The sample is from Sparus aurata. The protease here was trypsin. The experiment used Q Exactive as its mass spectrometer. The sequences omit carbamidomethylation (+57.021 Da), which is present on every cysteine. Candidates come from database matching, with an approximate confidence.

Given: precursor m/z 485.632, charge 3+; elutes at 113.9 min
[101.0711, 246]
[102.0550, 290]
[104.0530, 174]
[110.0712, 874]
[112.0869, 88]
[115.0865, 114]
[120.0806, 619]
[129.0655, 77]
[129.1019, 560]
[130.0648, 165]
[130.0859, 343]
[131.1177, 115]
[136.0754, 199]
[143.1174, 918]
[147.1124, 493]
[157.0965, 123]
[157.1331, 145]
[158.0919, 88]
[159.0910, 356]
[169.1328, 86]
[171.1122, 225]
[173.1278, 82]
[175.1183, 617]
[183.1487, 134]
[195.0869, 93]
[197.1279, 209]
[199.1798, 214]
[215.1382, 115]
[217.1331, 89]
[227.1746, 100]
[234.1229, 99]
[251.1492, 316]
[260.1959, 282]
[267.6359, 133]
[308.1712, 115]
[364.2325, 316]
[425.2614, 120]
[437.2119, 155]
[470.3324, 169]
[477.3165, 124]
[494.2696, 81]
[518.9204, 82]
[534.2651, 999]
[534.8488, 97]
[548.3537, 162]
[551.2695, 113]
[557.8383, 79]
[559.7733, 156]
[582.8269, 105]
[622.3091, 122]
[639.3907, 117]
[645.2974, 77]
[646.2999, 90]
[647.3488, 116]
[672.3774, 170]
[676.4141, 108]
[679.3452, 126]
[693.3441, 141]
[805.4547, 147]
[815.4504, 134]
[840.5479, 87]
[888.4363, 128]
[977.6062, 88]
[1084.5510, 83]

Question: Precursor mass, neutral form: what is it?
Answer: The m/z less the proton mass (1.00728), all multiplied by 3, is 1453.874 Da.

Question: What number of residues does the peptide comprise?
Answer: The peptide is 14 residues long.

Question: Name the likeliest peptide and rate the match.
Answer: GIAVHHSGILPILK
Confidence: firm

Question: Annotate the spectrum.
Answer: immonium H at 110.0712, y1-H2O at 129.1019, y1-NH3 at 130.0859, a2 at 143.1174, y1 at 147.1124, b2 at 171.1122, y2 at 260.1959, b6++ at 308.1712, y4 at 470.3324, y10++ at 557.8383, y8 at 840.5479, y9 at 977.6062
Further peaks fit a co-eluting peptide: LHLIAQELPFDR/3 at m/z 484.61, with y1 at 175.1183, b2 at 251.1492, b3 at 364.2325, y3 at 437.2119, b4 at 477.3165, y4 at 534.2651, b5 at 548.3537, y5 at 647.3488, b6 at 676.4141, b7 at 805.4547